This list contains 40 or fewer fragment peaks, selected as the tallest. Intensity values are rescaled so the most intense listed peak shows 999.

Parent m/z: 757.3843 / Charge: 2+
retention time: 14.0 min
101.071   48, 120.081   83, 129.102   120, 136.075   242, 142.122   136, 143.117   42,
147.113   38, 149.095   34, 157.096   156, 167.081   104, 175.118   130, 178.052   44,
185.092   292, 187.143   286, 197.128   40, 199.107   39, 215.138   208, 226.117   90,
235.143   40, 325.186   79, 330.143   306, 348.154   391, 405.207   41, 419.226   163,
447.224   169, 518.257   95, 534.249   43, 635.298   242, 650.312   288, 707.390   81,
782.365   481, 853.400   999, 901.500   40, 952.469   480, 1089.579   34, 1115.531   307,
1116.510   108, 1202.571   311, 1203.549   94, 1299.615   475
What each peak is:
- 175.118: y1
- 405.207: y3
- 534.249: y4
- 635.298: y5
- 782.365: y6
- 853.400: y7
- 952.469: y8
- 1115.531: y9
- 1202.571: y10
- 1299.615: y11
- 650.312: y11^2
- 215.138: b2
- 197.128: b2-H2O
- 187.143: a2
- 157.096: internal PS-CO
- 167.081: internal PS-H2O
- 185.092: internal PS
- 199.107: internal TP
- 330.143: internal PSY-H2O
- 348.154: internal PSY
- 419.226: internal VAFT
- 447.224: internal PSYV
- 518.257: internal PSYVA
- 120.081: imm F
- 136.075: imm Y
Peptide candidates:
1) ITPSYVAFTETER	90%
Elemental formula: C68H104N16O23
Precursor mass error: +5.3 ppm
Share of listed intensity explained: 86%
Bond coverage: 10 of 12
Protein: Luminal-binding protein 2 (bip2, Q8T869)
Location: 65-77
Organism: Dictyostelium discoideum
Observed mass: 1512.754 Da
Order not fixed by the main ion series: I1-T2, T11-E12

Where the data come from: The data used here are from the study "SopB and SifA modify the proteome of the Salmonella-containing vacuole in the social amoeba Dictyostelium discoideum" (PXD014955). Species in the dataset: Dictyostelium discoideum and Salmonella enterica subsp. enterica serovar Typhimurium str. 14028S. Experimental condition: fraction: gel slice 2. Enzyme used for proteolysis: trypsin. Data were collected with HCD fragmentation on Q Exactive.